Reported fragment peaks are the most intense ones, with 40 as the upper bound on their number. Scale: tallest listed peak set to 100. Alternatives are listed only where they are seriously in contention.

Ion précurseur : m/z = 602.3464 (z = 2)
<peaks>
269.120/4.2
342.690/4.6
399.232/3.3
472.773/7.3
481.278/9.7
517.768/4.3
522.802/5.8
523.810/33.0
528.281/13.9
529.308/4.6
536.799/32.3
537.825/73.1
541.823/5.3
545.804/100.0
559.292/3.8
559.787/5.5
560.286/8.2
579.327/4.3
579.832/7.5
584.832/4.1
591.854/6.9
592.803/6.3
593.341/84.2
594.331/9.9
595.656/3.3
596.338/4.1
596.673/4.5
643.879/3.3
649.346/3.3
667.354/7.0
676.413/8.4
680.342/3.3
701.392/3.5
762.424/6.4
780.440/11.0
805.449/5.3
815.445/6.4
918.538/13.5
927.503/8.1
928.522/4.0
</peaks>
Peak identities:
676.413 y5
805.449 y6 +E
918.538 y7 +L
537.825 y8++ +R
399.232 b3 +ERL
528.281 b4 +E
342.690 b5++ +R
472.773 b7++ +IF
536.799 b8++ +Q
529.308 y8-NH3++
269.120 b2-NH3
667.354 b5-NH3
780.440 b6-NH3
927.503 b7-NH3
593.341 p-H2O++
Top candidate: ERLERIFQL
ID confidence: 0.99
PTMs: none
Share of listed intensity explained: 52%
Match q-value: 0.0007
Observed mass: 1202.678 Da
Residues whose order the peaks leave open: I6-F7

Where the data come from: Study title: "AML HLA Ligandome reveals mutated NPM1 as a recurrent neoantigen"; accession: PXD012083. Derived from Homo sapiens. The study profiles HLA class I and class II (HLA-DR) ligandomes of primary acute myeloid leukemia tumor samples and two AML cell lines to look for endogenous neoantigens from recurrent shared mutations such as NPM1. Thirteen patient PBMC samples were each measured three times with complementary acquisition methods on an Orbitrap Elite, and the cell lines were measured on a Fusion Lumos. Sample details: material: peripheral blood mononuclear cells; clinical group: acute myeloid leukemia; extract: HLA-bound peptides (immunoprecipitation). These are peptides measured without any protease digest. Fragmented by CID.